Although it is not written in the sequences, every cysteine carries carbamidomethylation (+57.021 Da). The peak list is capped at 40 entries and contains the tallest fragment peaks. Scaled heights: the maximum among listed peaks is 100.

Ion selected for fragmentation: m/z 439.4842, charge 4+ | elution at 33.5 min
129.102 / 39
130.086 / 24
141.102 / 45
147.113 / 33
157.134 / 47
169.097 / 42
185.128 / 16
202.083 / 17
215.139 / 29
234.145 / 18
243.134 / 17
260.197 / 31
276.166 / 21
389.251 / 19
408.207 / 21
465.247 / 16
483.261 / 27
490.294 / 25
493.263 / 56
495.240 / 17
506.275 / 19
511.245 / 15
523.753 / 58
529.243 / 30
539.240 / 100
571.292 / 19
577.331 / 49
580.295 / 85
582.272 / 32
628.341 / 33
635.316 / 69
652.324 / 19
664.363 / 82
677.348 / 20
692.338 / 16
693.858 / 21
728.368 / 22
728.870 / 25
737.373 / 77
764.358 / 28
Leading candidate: PAISNILNRGHSSSSSK
Probability: 0.99
Also possible: none in contention
Chemical formula: C72H123N25O26 | Calculated mass: 1753.9071 Da | Intensity explained: 53% | Neutral mass: 1753.908 Da | Stretches of unproven order: P1-A2, N8-R9, G10-H11
Identified fragments: 129.102: y1-H2O, 130.086: y1-NH3, 141.102: a2, 147.113: y1, 157.134: int. AI-CO, 169.097: b2, 185.128: int. AI, 202.083: int. SN, 234.145: y2, 408.207: y4, 465.247: b5-H2O, 483.261: b5, 490.294: b9 2+, 495.240: y5, 523.753: y10 2+, 571.292: y11-H2O 2+, 580.295: y11 2+, 582.272: y6, 693.858: y13 2+, 728.368: y14-H2O 2+, 728.870: y14-NH3 2+, 737.373: y14 2+

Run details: The sample was taken from Homo sapiens. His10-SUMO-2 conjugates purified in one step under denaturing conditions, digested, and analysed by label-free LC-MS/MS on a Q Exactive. Conditions of this sample: strain: U2OS; treatment: hydroxyurea; time: 24 h; extract: His10-SUMO-2 conjugate purification (denaturing). The protein sample was treated with trypsin for digestion. Peptides were fragmented with HCD.